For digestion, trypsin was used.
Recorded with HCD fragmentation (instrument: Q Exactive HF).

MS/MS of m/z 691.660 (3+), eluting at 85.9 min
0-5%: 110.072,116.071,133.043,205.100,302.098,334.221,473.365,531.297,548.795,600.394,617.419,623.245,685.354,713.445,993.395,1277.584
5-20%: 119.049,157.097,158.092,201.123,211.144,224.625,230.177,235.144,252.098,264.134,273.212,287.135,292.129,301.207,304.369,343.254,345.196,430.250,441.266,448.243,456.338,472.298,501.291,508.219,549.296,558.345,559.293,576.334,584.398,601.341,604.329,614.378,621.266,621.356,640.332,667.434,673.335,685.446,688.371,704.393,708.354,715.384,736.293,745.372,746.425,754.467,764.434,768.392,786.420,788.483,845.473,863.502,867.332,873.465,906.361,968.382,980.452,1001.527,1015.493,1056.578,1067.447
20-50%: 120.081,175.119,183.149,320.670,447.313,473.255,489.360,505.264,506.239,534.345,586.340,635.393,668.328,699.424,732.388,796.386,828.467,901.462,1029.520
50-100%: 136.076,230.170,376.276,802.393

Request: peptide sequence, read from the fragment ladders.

Charge 3+ and m/z 691.660 put the neutral mass of the precursor at 2071.958 Da.

y ions: C-terminus first, starting mass water plus a proton (19.018):
y1 175.119: +156.101 = R
y ion 506.239: +331.120 = a gap, not read here
y ion 621.266: +115.027 = D
y ion 736.293: +115.027 = D
y ion 867.332: +131.039 = M
y ion 968.382: +101.050 = T
y ion 1067.447: +99.065 = V
y ion 1277.584: +210.137 = a gap consistent with L/I + P
Last y -> MH+ (whole peptide): 795.38 = a gap, not read here

b series read N-terminus first; origin at a proton (1.007):
b1 301.207: +300.200 = A with the terminal +229.16
b2 448.243: +147.036 = M(+15.99)
b3 505.264: +57.021 = G
b4 668.328: +163.064 = Y
b5 796.386: +128.058 = Q

These singly charged ions give only part of the sequence: (+229.16)-AM(+15.99)GYQ[210.137 Da]VTMDD[331.120 Da]R.

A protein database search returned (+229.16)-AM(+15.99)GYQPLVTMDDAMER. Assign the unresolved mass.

210.137: PL, 210.137 by calculation
331.120: AME, 331.120 by calculation
Whole peptide: calculated 2071.958 Da, measured 2071.958.

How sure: 0.99
Ions assigned: y(1) at 175.119, y(4) at 506.239, y(5) at 621.266, y(6) at 736.293, y(7) at 867.332, y(8) at 968.382, y(9) at 1067.447, y(11) at 1277.584, b(1) at 301.207, b(2) at 448.243, b(3) at 505.264, b(4) at 668.328, b(5) at 796.386, y(1)-17 at 158.092, y(2)-17 at 287.135, b(3)-64 at 441.266, b(4)-64 at 604.329, b(5)-64 at 732.388, a(1) at 273.212, a(4) at 640.332, a(5) at 768.392, DDA internal at 302.098, imm. Y at 136.076, tag ion at 230.170